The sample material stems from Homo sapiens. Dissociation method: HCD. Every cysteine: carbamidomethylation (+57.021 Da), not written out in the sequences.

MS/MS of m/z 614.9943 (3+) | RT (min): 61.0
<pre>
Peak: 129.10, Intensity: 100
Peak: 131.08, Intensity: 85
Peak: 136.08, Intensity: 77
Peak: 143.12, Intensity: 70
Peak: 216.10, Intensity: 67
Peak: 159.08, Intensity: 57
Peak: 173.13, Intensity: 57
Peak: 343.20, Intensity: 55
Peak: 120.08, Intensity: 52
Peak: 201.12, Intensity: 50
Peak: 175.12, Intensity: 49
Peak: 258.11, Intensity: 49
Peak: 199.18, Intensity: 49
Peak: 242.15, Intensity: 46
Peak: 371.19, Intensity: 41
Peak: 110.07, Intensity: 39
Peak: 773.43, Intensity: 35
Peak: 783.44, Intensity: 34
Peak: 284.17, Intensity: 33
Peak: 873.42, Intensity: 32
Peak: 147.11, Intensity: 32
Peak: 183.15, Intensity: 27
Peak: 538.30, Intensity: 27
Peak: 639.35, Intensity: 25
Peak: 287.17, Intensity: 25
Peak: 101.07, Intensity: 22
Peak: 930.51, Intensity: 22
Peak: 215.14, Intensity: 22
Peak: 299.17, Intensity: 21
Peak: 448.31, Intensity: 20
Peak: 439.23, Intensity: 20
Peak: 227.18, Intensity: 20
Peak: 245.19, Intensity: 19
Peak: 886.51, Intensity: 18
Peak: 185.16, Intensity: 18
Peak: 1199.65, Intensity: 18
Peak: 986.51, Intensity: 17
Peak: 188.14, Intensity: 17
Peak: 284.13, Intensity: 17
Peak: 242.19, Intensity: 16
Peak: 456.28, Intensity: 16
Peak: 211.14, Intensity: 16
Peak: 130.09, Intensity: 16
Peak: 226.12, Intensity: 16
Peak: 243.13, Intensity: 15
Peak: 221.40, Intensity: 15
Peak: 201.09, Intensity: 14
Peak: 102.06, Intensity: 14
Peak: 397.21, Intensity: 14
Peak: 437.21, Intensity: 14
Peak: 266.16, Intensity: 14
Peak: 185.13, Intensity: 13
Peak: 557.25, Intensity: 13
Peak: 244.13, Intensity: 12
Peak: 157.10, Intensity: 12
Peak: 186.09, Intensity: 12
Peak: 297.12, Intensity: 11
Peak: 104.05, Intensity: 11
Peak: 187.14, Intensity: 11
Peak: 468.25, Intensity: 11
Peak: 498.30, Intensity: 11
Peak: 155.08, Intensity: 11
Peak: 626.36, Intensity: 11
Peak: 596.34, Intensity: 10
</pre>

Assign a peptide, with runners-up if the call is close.
* SAGVSLEGQQLFQTIHK (0.99)

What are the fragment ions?
Q immonium 101.07 | E immonium 102.06 | H immonium 110.07 | F immonium 120.08 | y(1)-H2O 129.10 | y(1)-NH3 130.09 | a(2) 131.08 | y(1) 147.11 | b(2) 159.08 | b(3) 216.10 | int GVS-H2O 226.12 | int GVS 244.13 | y(2)-H2O 266.16 | y(2) 284.17 | int QTI 343.20 | y(4) 498.30 | y(5) 626.36 | y(6) 773.43 | y(7) 886.51 | y(10) 1199.65

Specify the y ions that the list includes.
y1, y2, y4, y5, y6, y7 and y10.